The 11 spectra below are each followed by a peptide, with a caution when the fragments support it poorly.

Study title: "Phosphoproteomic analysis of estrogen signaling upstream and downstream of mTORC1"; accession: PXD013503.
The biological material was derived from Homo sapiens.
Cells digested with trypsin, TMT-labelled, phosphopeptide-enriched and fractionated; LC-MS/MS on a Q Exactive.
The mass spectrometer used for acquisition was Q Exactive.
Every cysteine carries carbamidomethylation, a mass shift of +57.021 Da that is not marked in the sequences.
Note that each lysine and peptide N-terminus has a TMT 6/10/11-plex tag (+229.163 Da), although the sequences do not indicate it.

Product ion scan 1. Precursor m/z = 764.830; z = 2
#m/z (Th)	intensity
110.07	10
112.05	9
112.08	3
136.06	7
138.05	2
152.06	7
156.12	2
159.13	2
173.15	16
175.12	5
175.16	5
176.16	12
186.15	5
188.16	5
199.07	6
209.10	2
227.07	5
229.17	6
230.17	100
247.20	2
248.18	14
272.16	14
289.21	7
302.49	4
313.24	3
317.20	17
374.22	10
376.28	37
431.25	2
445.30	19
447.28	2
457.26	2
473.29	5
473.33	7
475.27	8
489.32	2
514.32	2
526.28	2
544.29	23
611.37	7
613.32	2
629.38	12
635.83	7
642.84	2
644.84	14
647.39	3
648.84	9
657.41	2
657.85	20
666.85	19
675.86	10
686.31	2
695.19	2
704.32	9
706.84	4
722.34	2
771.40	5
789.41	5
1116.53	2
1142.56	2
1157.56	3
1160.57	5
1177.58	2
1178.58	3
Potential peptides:
  SGTS(ph)CPSS(ph)K, 90%
Calculated monoisotopic mass: 1527.6447 Da | Residues whose order the peaks leave open: S4-S8
Peaks accounted for:
y1 +K	376.28
b1 +S	317.20
b2 +G	374.22
b3 +T	475.27
y2-H3PO4	445.30
y4-H3PO4	629.38
y5-H3PO4	789.41
b3-H2O	457.26
b4-H3PO4	544.29
b5-H3PO4	704.32
a1	289.21
a3	447.28
tag ion	230.17

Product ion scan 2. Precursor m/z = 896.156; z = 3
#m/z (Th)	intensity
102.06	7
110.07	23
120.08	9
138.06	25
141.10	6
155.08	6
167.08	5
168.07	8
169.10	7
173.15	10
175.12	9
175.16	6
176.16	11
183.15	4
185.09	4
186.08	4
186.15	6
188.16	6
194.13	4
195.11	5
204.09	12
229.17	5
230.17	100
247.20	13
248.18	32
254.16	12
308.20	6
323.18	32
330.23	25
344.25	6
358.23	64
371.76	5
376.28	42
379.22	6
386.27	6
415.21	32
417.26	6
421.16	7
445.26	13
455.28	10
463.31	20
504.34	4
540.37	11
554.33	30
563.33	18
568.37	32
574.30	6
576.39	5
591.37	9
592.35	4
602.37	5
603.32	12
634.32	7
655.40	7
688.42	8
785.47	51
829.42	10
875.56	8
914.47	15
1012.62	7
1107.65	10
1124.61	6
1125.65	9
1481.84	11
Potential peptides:
  QPLPPLHPAVSDPRS(ph)PPSQK, 99%
Calculated monoisotopic mass: 2685.4409 Da | Source protein: Chromodomain-helicase-DNA-binding protein 2 (CHD2, O14647) | Residues whose order the peaks leave open: P4-L6, P8-D12, P13-S15
Peaks accounted for:
y1 +K	376.28
y2 +Q	504.34
y3 +S	591.37
y4 +P	688.42
y5 +P	785.47
y8²⁺ +PRS(ph)	603.32
b1 +Q	358.23
b2 +P	455.28
b3 +L	568.37
b6 +PPL	875.56
b7 +H	1012.62
b12	1481.84
y8-H3PO4	1107.65
y8-H3PO4²⁺	554.33
y13-NH3²⁺	829.42
a1	330.23
a3	540.37
int PA-CO	141.10
int PS-H2O	167.08
int PA	169.10
int PS	185.09
int PP	195.11
int PR	254.16
int PLP	308.20
int PRS(ph)	421.16
int PPLH	445.26
int PLPPLH	655.40
immonium H	110.07
tag ion	230.17

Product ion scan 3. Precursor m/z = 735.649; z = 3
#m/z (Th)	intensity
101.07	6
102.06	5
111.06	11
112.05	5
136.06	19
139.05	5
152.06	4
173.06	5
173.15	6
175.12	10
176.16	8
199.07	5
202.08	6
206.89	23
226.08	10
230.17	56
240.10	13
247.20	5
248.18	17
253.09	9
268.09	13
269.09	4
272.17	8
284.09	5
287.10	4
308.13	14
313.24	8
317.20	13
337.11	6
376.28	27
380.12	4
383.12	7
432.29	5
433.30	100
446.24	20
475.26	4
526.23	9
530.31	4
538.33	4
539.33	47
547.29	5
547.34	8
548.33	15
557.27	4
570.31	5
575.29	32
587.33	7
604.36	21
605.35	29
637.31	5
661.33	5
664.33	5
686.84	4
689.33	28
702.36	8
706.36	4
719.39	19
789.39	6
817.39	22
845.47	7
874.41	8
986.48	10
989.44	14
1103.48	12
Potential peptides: none found

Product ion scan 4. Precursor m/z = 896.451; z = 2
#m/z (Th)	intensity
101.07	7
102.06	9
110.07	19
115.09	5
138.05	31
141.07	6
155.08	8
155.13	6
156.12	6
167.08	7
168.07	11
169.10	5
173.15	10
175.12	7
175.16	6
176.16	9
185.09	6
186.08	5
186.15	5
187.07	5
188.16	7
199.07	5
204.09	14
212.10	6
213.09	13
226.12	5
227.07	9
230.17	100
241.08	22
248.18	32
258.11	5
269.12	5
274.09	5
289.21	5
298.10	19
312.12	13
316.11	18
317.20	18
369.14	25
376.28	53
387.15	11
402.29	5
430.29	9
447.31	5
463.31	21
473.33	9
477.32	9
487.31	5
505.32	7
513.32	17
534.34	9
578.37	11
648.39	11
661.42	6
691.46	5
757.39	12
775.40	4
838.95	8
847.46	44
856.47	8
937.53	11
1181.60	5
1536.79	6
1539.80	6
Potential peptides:
  SLT(ph)EDFEREK, 99%
Calculated monoisotopic mass: 1790.8857 Da | Source protein: Serine-rich coiled-coil domain-containing protein 1 (CCSER1, Q9C0I3) | Residues whose order the peaks leave open: E4-D5, F6-E7
Peaks accounted for:
y1 +K	376.28
y2 +E	505.32
y3 +R	661.42
y5 +FE	937.53
y7 +ED	1181.60
b1 +S	317.20
b2 +L	430.29
y2-H2O	487.31
b3-H3PO4	513.32
b5-H3PO4	757.39
a1	289.21
a2	402.29
precursor-H3PO4²⁺	847.46
immonium E	102.06
tag ion	230.17

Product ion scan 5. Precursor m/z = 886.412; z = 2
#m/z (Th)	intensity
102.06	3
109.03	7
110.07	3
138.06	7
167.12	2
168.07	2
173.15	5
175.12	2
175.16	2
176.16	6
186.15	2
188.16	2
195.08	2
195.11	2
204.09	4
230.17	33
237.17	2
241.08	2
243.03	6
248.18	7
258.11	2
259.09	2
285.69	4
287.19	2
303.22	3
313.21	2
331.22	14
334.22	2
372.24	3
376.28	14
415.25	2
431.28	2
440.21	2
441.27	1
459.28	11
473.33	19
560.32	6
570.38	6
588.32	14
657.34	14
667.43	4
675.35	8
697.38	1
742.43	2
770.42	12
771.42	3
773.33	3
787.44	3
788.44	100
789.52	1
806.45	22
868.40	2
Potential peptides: unidentified

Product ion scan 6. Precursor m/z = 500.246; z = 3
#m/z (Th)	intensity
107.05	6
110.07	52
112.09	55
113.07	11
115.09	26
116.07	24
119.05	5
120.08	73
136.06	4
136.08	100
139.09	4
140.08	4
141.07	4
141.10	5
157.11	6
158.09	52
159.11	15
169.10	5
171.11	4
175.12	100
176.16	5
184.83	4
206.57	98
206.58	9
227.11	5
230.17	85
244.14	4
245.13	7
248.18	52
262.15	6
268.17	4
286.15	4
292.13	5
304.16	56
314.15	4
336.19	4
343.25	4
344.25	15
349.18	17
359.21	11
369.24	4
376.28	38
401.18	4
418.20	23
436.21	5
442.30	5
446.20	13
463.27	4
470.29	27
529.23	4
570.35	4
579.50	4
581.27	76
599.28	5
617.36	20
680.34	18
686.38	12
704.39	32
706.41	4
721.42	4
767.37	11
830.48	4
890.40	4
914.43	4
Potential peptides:
  RTFSVYS(ph)SSR, 95%
Calculated monoisotopic mass: 1497.7180 Da | Source protein: Vacuolar protein sorting-associated protein 51 homolog (VPS51, Q9UID3) | Residues whose order the peaks leave open: R1-S4, V5-S7
Peaks accounted for:
y1 +R	175.12
y2 +S	262.15
y3 +S	349.18
b4	721.42
y1-H2O	157.11
y1-NH3	158.09
y2-H2O	244.14
y2-NH3	245.13
y4-H3PO4	418.20
y5-H3PO4	581.27
y6-H3PO4	680.34
y7-H3PO4	767.37
y8-H3PO4	914.43
b2-NH3	470.29
b3-NH3	617.36
b4-NH3	704.39
immonium R-NH3	112.09
immonium F	120.08
immonium Y	136.08
tag ion	230.17

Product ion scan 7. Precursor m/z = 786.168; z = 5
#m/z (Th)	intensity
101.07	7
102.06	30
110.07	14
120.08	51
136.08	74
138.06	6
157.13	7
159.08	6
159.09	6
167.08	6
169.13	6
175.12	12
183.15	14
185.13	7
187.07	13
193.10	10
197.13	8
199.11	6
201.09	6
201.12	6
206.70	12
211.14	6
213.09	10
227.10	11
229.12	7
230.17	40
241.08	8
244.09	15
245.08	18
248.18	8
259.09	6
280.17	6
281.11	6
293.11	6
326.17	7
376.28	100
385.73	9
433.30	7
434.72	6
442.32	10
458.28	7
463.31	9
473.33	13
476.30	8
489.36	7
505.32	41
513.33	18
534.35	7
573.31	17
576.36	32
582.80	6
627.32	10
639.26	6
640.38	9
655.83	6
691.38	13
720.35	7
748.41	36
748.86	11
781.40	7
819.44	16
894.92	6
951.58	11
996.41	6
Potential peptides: none found

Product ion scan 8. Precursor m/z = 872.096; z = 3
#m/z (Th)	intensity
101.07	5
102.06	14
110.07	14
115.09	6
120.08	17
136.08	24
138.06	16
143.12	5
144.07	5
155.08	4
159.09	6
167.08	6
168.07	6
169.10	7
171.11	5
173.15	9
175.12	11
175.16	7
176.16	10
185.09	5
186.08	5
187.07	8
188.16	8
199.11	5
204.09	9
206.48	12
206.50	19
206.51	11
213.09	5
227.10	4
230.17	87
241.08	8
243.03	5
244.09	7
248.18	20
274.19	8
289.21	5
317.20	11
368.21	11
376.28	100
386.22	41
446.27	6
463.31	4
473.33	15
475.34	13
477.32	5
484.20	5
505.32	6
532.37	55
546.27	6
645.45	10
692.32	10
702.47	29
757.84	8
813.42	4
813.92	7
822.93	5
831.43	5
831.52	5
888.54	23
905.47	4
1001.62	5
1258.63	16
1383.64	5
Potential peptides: no peptide assigned

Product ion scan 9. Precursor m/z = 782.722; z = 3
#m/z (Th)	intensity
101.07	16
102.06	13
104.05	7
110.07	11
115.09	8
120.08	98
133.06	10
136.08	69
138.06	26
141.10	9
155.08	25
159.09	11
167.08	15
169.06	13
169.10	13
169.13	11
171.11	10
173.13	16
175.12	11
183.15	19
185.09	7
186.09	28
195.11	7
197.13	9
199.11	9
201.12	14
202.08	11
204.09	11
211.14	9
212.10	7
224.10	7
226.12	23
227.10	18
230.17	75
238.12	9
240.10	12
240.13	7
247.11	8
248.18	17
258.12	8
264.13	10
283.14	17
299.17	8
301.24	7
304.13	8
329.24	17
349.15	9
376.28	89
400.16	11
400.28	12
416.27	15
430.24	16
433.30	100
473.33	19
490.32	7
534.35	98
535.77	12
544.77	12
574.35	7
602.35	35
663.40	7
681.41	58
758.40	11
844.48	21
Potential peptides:
  VSWSS(ph)FNSLGQYFTGK, 50%
  VSWS(ph)SFNSLGQYFTGK, 30%
  VSWSSFNS(ph)LGQYFTGK, 20%
Too few site-determining ions to place the modification firmly.
Source protein: Fanconi anemia group J protein (BRIP1, Q9BX63)
Peaks accounted for (best match):
y1 +K	376.28
y2 +G	433.30
y3 +T	534.35
y4 +F	681.41
y5 +Y	844.48
b1 +V	329.24
b2 +S	416.27
b3 +W	602.35
y4-H2O	663.40
b5-H3PO4	758.40
a1	301.24
a3	574.35
int LG	171.11
int SL-CO	173.13
int GQ	186.09
int SL	201.12
int NS	202.08
int LGQ	299.17
int FNS	349.15
immonium Q	101.07
immonium F	120.08
immonium Y	136.08
immonium W	159.09
tag ion	230.17

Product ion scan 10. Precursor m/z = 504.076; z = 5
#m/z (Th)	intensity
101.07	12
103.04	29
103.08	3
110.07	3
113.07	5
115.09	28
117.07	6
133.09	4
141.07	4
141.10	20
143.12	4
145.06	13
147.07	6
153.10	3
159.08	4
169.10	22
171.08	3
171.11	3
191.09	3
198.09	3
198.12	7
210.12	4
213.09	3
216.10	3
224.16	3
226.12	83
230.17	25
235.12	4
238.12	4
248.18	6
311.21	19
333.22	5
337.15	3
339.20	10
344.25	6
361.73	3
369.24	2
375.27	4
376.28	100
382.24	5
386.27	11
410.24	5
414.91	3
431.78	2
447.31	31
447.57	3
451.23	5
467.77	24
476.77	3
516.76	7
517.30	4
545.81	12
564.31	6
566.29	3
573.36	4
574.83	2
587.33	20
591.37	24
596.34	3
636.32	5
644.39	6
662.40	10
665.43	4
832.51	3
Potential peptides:
  RPLS(ph)GPDVGTPQPAGLASGAK selected as M+2, 99%
Calculated monoisotopic mass: 2513.3409 Da | Source protein: Serine/threonine-protein kinase PAK 4 (PAK4, O96013) | Residues whose order the peaks leave open: P2-D7, G9-A14, G15-L16, S18-G19
Peaks accounted for:
y1 +K	376.28
y2 +A	447.31
y2²⁺	224.16
y4 +SG	591.37
y5 +A	662.40
y7 +GL	832.51
b1 +R	386.27
b7²⁺	516.76
b8²⁺ +V	566.29
y4-H2O	573.36
y5-H2O	644.39
b4-H3PO4	665.43
b4-H3PO4²⁺	333.22
b5-H3PO4²⁺	361.73
b7-H3PO4²⁺	467.77
b8-H3PO4²⁺	517.30
b9-H3PO4²⁺	545.81
b10-H3PO4²⁺	596.34
b10-H2O²⁺	636.32
int ASG-H2O	198.09
int ASG	216.10
int PAG	226.12
int PAGL	339.20
int PAGLA	410.24
int PQPAG	451.23
int PQPAGL	564.31
immonium Q	101.07
tag ion	230.17

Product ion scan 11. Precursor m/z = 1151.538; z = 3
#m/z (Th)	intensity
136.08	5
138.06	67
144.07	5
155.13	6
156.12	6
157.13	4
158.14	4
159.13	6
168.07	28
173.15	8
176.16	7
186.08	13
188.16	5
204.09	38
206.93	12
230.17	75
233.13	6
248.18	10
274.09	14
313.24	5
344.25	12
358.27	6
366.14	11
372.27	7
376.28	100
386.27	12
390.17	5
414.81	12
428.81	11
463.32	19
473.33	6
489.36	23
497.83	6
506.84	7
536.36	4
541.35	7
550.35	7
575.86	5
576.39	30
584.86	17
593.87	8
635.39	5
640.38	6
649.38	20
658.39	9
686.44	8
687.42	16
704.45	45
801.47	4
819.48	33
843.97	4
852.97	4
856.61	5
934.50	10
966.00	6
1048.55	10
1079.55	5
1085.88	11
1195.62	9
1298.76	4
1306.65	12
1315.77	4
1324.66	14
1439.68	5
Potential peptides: not identified